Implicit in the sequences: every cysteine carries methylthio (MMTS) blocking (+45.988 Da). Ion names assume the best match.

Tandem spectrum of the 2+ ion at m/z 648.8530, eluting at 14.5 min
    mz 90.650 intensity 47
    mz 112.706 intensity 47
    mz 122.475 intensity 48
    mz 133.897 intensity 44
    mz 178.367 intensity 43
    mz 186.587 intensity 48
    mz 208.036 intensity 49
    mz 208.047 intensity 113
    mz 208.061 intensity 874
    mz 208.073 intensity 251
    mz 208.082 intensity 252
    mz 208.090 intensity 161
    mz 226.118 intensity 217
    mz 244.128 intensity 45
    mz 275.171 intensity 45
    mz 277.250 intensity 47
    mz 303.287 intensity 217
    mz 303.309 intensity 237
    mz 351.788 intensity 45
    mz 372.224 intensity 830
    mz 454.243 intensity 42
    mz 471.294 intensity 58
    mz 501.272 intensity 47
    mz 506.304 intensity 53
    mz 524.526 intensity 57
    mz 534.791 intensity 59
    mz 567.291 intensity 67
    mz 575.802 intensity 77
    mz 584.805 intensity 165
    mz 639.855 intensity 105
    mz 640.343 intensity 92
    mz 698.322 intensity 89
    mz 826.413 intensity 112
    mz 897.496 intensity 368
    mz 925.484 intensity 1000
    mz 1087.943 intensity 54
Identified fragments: y2 = 275.17 | y3 = 372.22 | y4 = 471.29 | b8 = 698.32 | b9 = 826.41 | b10 = 925.48 | b12²⁺ = 575.80 | b10-H2O²⁺ = 454.24 | b12-NH3²⁺ = 567.29 | precursor-H2O²⁺ = 639.86 | precursor-NH3²⁺ = 640.34 | PQ internal = 226.12 | N(+0.98)K internal = 244.13
Rank 1: RSAPGGGN(+0.98)KVPQK
Match probability: 55%
Other contenders: none of these 45%

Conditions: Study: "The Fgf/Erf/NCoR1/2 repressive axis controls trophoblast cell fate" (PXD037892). The biological source of the sample is Mus musculus. Anti-FLAG M2 co-immunoprecipitation from nuclear extracts of Tbl1x-3xFlag trophoblast stem cells; on-bead trypsin/LysC digestion; nano RSLC coupled to Orbitrap Fusion Lumos or Q Exactive HF. Conditions of this sample: strain: TSGFP trophoblast stem cell line; material: trophoblast stem cells; genotype: Tbl1x-3xFlag overexpression; treatment: PD0325901; dose: 3 µM; extract: anti-FLAG co-immunoprecipitation of nuclear extract, on-bead digest; method: Q Exactive HF. Proteins were proteolysed with trypsin. The method of fragmentation was HCD.